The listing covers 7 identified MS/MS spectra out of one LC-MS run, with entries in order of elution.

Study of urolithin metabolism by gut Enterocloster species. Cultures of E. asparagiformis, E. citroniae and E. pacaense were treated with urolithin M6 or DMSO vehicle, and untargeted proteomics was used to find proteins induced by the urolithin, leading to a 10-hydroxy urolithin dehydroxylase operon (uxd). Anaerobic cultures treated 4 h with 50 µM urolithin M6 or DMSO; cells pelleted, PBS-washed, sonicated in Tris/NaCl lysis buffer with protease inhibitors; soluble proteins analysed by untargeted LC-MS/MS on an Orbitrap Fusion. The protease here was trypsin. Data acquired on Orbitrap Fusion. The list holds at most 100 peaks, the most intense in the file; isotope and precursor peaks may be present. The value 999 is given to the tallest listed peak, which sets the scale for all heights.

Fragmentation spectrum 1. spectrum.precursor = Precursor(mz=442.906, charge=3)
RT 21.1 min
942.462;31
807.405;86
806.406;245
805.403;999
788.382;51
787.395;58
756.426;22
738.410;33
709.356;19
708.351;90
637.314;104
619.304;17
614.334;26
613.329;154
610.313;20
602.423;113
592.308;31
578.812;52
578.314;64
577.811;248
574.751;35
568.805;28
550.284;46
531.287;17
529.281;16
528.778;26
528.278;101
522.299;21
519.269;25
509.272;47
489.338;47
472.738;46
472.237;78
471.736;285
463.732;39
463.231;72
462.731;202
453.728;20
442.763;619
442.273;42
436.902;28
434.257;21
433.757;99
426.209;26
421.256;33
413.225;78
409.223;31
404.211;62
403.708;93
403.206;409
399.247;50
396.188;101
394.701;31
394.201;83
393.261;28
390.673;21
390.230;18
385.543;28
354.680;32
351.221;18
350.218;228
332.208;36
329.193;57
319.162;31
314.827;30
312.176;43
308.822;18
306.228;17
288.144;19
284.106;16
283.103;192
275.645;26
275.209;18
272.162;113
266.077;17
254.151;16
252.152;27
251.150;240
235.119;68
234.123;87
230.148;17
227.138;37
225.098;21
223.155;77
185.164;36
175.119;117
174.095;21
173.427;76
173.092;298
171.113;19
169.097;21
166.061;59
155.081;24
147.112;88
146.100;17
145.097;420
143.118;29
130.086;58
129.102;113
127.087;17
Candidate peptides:
  TAVLHPASHTHR (99%)
Modifications: none; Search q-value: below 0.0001
Marked peaks: internal AV-CO = 143.118, a2+ = 145.097, a2+ iso1 = 146.100, b2-H2O+ = 155.081, internal PA = 169.097, internal AV = 171.113, b2+ = 173.092, b2+ iso1 = 174.095, y1+ = 175.119, internal LH-CO = 223.155, internal SH = 225.098, internal HP = 235.119, internal LH = 251.150, internal LH iso1 = 252.152, b3-H2O+ = 254.151, b3+ = 272.162, y4++ = 275.645, y2+ = 312.176, y5++ = 319.162, internal VLH = 350.218, internal VLH iso1 = 351.221, y6++ = 354.680, y10+++ = 385.543, y7-H2O++ = 394.201, y7-H2O++ iso1 = 394.701, y7++ = 403.206, y7++ iso1 = 403.708, y7++ iso2 = 404.211, y11+++ = 409.223, y3+ = 413.225, internal AVLH = 421.256, p-H2O+++ = 436.902, y8-H2O++ = 462.731, y8-H2O++ iso1 = 463.231, y8-H2O++ iso2 = 463.732, y8++ = 471.736, y8++ iso1 = 472.237, y8++ iso2 = 472.738, y9-H2O++ = 519.269, b5+ = 522.299, y9++ = 528.278, y9++ iso1 = 528.778, y9++ iso2 = 529.281, y4+ = 550.284, y10-H2O++ = 568.805, y10++ = 577.811, y10++ iso1 = 578.314, y10++ iso2 = 578.812, y11++ = 613.329, y5-H2O+ = 619.304, y5+ = 637.314, y6+ = 708.351, y6+ iso1 = 709.356, y7-H2O+ = 787.395, y7-NH3+ = 788.382, y7+ = 805.403, y7+ iso1 = 806.406, y7+ iso2 = 807.405, y8+ = 942.462

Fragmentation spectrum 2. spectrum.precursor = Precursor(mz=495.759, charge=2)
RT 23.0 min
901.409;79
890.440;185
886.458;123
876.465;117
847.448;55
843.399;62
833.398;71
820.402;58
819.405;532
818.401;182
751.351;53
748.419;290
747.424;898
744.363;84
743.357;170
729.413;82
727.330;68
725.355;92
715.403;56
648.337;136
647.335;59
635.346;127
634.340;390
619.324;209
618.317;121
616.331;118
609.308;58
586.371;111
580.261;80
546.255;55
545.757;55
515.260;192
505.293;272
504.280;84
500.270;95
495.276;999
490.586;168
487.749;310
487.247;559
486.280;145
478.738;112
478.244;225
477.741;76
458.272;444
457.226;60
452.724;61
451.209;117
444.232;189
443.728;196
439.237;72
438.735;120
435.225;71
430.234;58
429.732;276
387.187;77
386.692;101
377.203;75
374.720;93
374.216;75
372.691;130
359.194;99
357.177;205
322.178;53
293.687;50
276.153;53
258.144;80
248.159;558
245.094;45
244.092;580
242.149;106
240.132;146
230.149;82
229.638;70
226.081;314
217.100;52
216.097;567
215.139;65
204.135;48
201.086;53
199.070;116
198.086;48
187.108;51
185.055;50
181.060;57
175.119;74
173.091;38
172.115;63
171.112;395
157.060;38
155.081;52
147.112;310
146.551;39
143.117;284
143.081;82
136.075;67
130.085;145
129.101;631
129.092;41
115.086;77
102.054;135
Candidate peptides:
  NELEKETK (99%)
Modifications: none; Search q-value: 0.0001
Marked peaks: imm. E = 102.054, y1-H2O+ = 129.101, y1-NH3+ = 130.085, y1+ = 147.112, a2+ = 216.097, a2+ iso1 = 217.100, b2-H2O+ = 226.081, y2-H2O+ = 230.149, internal EK-H2O = 240.132, b2+ = 244.092, b2+ iso1 = 245.094, y2+ = 248.159, internal EK = 258.144, b3+ = 357.177, y3-H2O+ = 359.194, y6++ = 374.216, y3+ = 377.203, internal EKE = 387.187, y7-H2O++ = 429.732, y7-H2O++ iso1 = 430.234, y7++ = 438.735, y7++ iso1 = 439.237, p-NH3++ = 487.247, p-NH3++ iso1 = 487.749, internal ELEK = 500.270, y4+ = 505.293, y5-H2O+ = 616.331, y5+ = 634.340, y5+ iso1 = 635.346, y6-H2O+ = 729.413, b6+ = 743.357, b6+ iso1 = 744.363, y6+ = 747.424, y7+ = 876.465
Another precursor seems to contribute: VAAENGATAGK (2+, m/z 494.76): b2+ = 171.112, y2+ = 204.135, b3+ = 242.149, y6+ = 504.280, y7+ = 618.317, y9+ = 818.401

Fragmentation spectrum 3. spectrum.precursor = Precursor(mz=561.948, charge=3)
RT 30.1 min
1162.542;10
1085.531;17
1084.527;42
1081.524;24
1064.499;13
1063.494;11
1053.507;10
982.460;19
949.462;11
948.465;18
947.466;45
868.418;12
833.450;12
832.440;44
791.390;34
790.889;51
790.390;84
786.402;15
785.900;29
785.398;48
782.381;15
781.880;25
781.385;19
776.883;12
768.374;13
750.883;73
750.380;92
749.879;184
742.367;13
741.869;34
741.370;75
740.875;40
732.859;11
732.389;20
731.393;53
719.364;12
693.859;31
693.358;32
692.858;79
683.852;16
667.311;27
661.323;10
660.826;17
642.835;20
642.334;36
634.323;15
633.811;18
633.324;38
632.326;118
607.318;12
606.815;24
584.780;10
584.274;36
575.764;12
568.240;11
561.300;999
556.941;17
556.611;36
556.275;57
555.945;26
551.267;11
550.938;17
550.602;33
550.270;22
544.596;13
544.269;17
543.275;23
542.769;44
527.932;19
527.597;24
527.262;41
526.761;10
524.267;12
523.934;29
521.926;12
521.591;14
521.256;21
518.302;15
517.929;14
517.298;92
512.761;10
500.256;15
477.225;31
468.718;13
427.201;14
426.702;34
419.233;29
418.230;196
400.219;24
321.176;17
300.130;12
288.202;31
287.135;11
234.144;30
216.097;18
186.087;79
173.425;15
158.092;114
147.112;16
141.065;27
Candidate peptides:
  NANTAKHDTVDVPSSK (99%)
Modifications: none; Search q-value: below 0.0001
Marked peaks: y1+ = 147.112, a2+ = 158.092, b2+ = 186.087, internal NT = 216.097, y2+ = 234.144, internal ANT = 287.135, b3+ = 300.130, y3+ = 321.176, y4-H2O+ = 400.219, y4+ = 418.230, y4+ iso1 = 419.233, b8++ = 426.702, b8++ iso1 = 427.201, b9-NH3++ = 468.718, b9++ = 477.225, y14+++ = 500.256, y5+ = 517.298, y5+ iso1 = 518.302, y15+++ = 523.934, y15+++ iso1 = 524.267, b10++ = 526.761, y10++ = 542.769, y10++ iso1 = 543.275, p-H2O+++ = 555.945, p-NH3+++ = 556.275, p-NH3+++ iso1 = 556.611, p-NH3+++ iso2 = 556.941, b11-NH3++ = 575.764, b11++ = 584.274, b11++ iso1 = 584.780, y11++ = 606.815, y11++ iso1 = 607.318, y6+ = 632.326, y6+ iso1 = 633.324, b12++ = 633.811, y6+ iso2 = 634.323, y12++ = 642.334, y12++ iso1 = 642.835, y13-H2O++ = 683.852, y13++ = 692.858, y13++ iso1 = 693.358, y13++ iso2 = 693.859, b7-H2O+ = 719.364, y7+ = 731.393, y14-H2O++ = 740.875, y14-NH3++ = 741.370, y14-NH3++ iso1 = 741.869, y14-NH3++ iso2 = 742.367, y14++ = 749.879, y14++ iso1 = 750.380, y14++ iso2 = 750.883, y15-NH3++ = 776.883, y15++ = 785.398, y15++ iso1 = 785.900, y15++ iso2 = 786.402, y8+ = 832.440, y8+ iso1 = 833.450, y9+ = 947.466, y9+ iso1 = 948.465, y9+ iso2 = 949.462, y10+ = 1084.527, y10+ iso1 = 1085.531

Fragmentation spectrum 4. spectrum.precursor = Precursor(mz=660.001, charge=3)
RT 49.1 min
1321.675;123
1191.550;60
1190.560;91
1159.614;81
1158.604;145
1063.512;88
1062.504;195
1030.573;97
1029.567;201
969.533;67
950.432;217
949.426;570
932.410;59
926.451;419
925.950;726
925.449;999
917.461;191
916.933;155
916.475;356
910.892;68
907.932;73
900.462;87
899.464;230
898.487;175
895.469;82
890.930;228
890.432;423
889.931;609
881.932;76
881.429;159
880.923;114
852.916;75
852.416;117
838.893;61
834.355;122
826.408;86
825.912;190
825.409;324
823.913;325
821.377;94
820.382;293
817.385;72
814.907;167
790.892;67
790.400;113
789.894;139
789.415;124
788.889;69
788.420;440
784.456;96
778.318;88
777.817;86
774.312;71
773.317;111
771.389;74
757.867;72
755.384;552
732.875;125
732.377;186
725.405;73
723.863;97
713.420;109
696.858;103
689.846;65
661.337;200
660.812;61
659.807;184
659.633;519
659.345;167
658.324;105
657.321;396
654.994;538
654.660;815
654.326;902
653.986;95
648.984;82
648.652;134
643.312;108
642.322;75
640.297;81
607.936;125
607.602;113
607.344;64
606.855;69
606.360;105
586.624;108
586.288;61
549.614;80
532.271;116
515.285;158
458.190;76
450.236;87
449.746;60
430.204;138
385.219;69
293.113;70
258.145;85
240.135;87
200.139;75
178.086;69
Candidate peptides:
  KAEADAAYEIQKQEQQK (99%)
Modifications: none; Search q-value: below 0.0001
Marked peaks: b2+ = 200.139, y2-NH3+ = 258.145, internal YE = 293.113, y3-H2O+ = 385.219, y7-H2O++ = 449.746, y7-NH3++ = 450.236, y8++ = 515.285, y4+ = 532.271, b6+ = 586.288, b7-NH3+ = 640.297, y5-H2O+ = 642.322, y5-NH3+ = 643.312, p-NH3+++ = 654.326, p-NH3+++ iso1 = 654.660, p-NH3+++ iso2 = 654.994, b7+ = 657.321, b7+ iso1 = 658.324, y11++ = 696.858, b13++ = 723.863, y12++ = 732.377, y12++ iso1 = 732.875, y6-NH3+ = 771.389, y6+ = 788.420, y13++ = 789.894, y13++ iso1 = 790.400, b8+ = 820.382, y14++ = 825.409, y14++ iso1 = 825.912, y14++ iso2 = 826.408, b15++ = 852.416, b15++ iso1 = 852.916, y15-H2O++ = 880.923, y15-NH3++ = 881.429, y15-NH3++ iso1 = 881.932, y15++ = 889.931, y15++ iso1 = 890.432, y15++ iso2 = 890.930, y7-NH3+ = 899.464, y7-NH3+ iso1 = 900.462, b16-NH3++ = 907.932, y7+ = 916.475, y16-NH3++ = 916.933, y16++ = 925.449, y16++ iso1 = 925.950, y16++ iso2 = 926.451, b9-NH3+ = 932.410, b9+ = 949.426, b9+ iso1 = 950.432, y8+ = 1029.567, y8+ iso1 = 1030.573, b10+ = 1062.504, b10+ iso1 = 1063.512, y9+ = 1158.604, y9+ iso1 = 1159.614, b11+ = 1190.560, y10+ = 1321.675

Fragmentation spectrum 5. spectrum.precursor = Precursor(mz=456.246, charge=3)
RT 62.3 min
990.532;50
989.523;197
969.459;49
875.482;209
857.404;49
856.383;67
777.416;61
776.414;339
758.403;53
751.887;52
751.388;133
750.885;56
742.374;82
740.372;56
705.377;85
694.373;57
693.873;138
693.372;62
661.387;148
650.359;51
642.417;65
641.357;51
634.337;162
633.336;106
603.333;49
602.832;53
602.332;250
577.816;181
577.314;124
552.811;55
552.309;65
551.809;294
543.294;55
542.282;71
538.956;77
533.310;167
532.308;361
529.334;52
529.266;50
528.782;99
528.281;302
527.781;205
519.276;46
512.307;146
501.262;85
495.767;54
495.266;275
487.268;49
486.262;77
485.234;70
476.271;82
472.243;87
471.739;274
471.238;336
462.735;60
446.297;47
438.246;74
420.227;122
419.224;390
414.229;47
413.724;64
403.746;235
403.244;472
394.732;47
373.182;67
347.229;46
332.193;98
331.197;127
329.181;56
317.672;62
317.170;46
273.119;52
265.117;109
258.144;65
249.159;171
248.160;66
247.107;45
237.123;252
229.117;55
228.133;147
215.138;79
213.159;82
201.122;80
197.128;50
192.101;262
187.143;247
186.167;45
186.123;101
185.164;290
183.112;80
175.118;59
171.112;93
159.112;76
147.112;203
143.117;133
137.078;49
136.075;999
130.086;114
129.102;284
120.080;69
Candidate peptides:
  YTLNVDGKEVTK (99%)
Modifications: none; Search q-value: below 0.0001; Protein's organism: [Clostridium] asparagiforme
Marked peaks: y1-H2O+ = 129.102, y1-NH3+ = 130.086, imm. Y = 136.075, imm. Y iso1 = 137.078, y1+ = 147.112, a2+ = 237.123, b2-H2O+ = 247.107, y2+ = 248.160, b2+ = 265.117, internal TLN = 329.181, y6++ = 331.197, y3+ = 347.229, y8++ = 438.246, y4+ = 476.271, y9-H2O++ = 486.262, y9++ = 495.266, y9++ iso1 = 495.767, y10-NH3++ = 543.294, y10++ = 551.809, y10++ iso1 = 552.309, y10++ iso2 = 552.811, y11++ = 602.332, y11++ iso1 = 602.832, y11++ iso2 = 603.333, y6+ = 661.387, y7-H2O+ = 758.403, y7+ = 776.414, y7+ iso1 = 777.416, y8+ = 875.482, y9+ = 989.523, y9+ iso1 = 990.532

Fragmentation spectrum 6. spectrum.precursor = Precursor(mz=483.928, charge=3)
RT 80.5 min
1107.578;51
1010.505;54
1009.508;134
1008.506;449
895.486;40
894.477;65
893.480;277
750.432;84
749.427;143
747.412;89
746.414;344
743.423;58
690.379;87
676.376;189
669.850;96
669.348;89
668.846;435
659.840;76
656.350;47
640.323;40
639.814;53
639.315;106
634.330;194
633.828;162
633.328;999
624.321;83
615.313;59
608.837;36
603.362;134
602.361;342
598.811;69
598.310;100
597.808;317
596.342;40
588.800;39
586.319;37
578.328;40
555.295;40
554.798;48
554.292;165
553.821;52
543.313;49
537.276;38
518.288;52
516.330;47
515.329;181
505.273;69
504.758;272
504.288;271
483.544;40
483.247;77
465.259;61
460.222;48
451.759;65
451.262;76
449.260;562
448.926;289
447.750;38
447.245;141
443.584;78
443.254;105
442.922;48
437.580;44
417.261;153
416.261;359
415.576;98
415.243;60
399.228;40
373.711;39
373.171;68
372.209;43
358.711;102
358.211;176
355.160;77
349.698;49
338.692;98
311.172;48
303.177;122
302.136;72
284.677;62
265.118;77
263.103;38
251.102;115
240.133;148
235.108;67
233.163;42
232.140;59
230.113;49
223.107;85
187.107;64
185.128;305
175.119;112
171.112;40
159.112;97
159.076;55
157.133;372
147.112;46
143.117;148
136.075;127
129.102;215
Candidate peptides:
  IAASVDFLESGKGR (99%)
Modifications: none; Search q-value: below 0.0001; Protein's organism: Enterocloster citroniae
Marked peaks: a2+ = 157.133, internal AS = 159.076, internal SV-CO = 159.112, y1+ = 175.119, b2+ = 185.128, internal SV = 187.107, internal AAS = 230.113, y2+ = 232.140, internal DF-CO = 235.108, internal DF = 263.103, internal SVD = 302.136, internal ASVD = 373.171, y7++ = 373.711, y8++ = 447.245, y8++ iso1 = 447.750, y5+ = 504.288, y9++ = 504.758, y10++ = 554.292, y10++ iso1 = 554.798, y10++ iso2 = 555.295, y11-H2O++ = 588.800, y11++ = 597.808, y11++ iso1 = 598.310, y11++ iso2 = 598.811, y6-H2O+ = 615.313, y12-H2O++ = 624.321, y6+ = 633.328, y6+ iso1 = 634.330, y13-H2O++ = 659.840, y13++ = 668.846, y13++ iso1 = 669.348, y13++ iso2 = 669.850, y7+ = 746.414, y7+ iso1 = 747.412, y8+ = 893.480, y8+ iso1 = 894.477, y8+ iso2 = 895.486, y9+ = 1008.506, y9+ iso1 = 1009.508, y9+ iso2 = 1010.505, y10+ = 1107.578

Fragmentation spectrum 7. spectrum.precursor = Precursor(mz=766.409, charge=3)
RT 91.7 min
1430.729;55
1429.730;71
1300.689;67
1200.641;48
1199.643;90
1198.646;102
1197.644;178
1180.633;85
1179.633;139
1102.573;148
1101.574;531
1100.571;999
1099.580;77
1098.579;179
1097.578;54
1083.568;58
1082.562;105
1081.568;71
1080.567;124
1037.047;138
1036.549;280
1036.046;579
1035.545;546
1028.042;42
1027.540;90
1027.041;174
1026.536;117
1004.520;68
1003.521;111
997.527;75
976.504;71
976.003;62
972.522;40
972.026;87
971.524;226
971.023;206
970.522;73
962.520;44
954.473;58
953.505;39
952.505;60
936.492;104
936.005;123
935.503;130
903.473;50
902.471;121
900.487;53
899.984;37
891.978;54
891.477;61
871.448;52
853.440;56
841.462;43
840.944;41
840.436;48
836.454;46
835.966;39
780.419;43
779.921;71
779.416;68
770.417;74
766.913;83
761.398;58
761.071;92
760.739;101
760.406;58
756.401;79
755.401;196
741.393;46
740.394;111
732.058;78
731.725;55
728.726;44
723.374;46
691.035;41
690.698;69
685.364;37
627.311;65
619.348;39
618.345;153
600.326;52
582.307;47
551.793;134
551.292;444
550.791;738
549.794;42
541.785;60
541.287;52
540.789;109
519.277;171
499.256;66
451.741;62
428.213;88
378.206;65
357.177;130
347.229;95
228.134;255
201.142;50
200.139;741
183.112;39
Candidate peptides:
  NIEAAQLKETVPTFHVGDTVK (99%)
Modifications: none; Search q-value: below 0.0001; Protein's organism: Enterocloster hominis
Marked peaks: a2+ = 200.139, a2+ iso1 = 201.142, b2+ = 228.134, y3+ = 347.229, b3+ = 357.177, y7++ = 378.206, b4+ = 428.213, y8++ = 451.741, b5+ = 499.256, y5+ = 519.277, b10-H2O++ = 540.789, b10-H2O++ iso1 = 541.287, y10-H2O++ = 541.785, b10++ = 549.794, y10++ = 550.791, y10++ iso1 = 551.292, y10++ iso2 = 551.793, internal PTFHV = 582.307, y11++ = 600.326, y6+ = 618.345, y6+ iso1 = 619.348, b6+ = 627.311, y19+++ = 690.698, y19+++ iso1 = 691.035, b7-NH3+ = 723.374, b7+ = 740.394, b7+ iso1 = 741.393, y7+ = 755.401, y7+ iso1 = 756.401, p-H2O+++ = 760.406, p-NH3+++ = 760.739, p-NH3+++ iso1 = 761.071, p-NH3+++ iso2 = 761.398, y14-H2O++ = 770.417, y14++ = 779.416, y14++ iso1 = 779.921, y14++ iso2 = 780.419, y15++ = 835.966, b15++ = 840.436, b15++ iso1 = 840.944, y16-NH3++ = 891.477, y16-NH3++ iso1 = 891.978, y16++ = 899.984, y16++ iso1 = 900.487, y8+ = 902.471, y8+ iso1 = 903.473, y17++ = 935.503, y17++ iso1 = 936.005, y18-NH3++ = 962.520, y18++ = 971.023, y18++ iso1 = 971.524, y18++ iso2 = 972.026, y18++ iso3 = 972.522, b18++ = 976.003, b18++ iso1 = 976.504, b9+ = 997.527, y9+ = 1003.521, y9+ iso1 = 1004.520, y19-NH3++ = 1027.041, y19-NH3++ iso1 = 1027.540, y19-NH3++ iso2 = 1028.042, y19++ = 1035.545, y19++ iso1 = 1036.046, y19++ iso2 = 1036.549, y19++ iso3 = 1037.047, b10-H2O+ = 1080.567, b10-H2O+ iso1 = 1081.568, y10-H2O+ = 1082.562, y10-H2O+ iso1 = 1083.568, b10+ = 1098.579, b10+ iso1 = 1099.580, y10+ = 1100.571, y10+ iso1 = 1101.574, y10+ iso2 = 1102.573, b11-H2O+ = 1179.633, b11-H2O+ iso1 = 1180.633, b11+ = 1197.644, b11+ iso1 = 1198.646, b11+ iso2 = 1199.643, b11+ iso3 = 1200.641, y12+ = 1300.689, y13+ = 1429.730, y13+ iso1 = 1430.729